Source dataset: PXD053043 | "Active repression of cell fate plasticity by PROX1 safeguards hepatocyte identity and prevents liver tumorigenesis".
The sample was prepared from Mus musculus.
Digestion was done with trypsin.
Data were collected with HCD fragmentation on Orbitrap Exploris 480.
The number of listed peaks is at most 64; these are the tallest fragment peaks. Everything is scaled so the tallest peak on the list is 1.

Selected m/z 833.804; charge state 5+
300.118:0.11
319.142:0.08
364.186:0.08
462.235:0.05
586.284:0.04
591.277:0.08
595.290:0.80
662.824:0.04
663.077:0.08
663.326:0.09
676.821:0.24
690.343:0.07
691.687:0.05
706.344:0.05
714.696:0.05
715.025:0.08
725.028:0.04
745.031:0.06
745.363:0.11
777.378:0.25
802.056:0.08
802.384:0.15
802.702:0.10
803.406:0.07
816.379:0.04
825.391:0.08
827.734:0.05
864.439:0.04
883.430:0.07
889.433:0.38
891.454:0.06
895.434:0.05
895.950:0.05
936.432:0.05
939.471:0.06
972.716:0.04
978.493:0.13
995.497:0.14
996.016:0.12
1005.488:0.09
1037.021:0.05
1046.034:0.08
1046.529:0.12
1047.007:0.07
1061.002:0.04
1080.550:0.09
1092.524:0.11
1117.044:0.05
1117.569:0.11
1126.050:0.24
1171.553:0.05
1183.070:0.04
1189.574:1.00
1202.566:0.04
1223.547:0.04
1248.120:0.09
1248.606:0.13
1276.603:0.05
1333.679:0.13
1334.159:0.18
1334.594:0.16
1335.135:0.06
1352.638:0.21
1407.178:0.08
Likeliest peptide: VYTMGPPREELSSRSVSLTC[Carbamidomethyl]MINGFYPSDISVEWEK - very likely, 90%
Calculated monoisotopic mass: 4163.9642 Da | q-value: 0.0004 | Neutral mass: 4163.984 Da | Order not fixed by the main ion series: V1-T3, M4-V16, S17-L18, M21-I22, N23-G24, D29-I30, W34-K36
Ions assigned:
y3	462.235
y4	591.277
y5	690.343
y6	777.378
y8	1005.488
y9	1092.524
y10	1189.574
y10++	595.290
y11	1352.638
y11++	676.821
b3	364.186
b16++	895.434
b18++	995.497
b19++	1046.034
b20++	1126.050
b22++	1248.120
b24+++	889.433
b25++	1407.178
y10-H2O	1171.553
y10-H2O++	586.284
y15-H2O++	883.430
b19-H2O++	1037.021
b20-H2O++	1117.044
b21-NH3++	1183.070
internal PSD	300.118
internal NGF	319.142
b19++ 13C	1046.529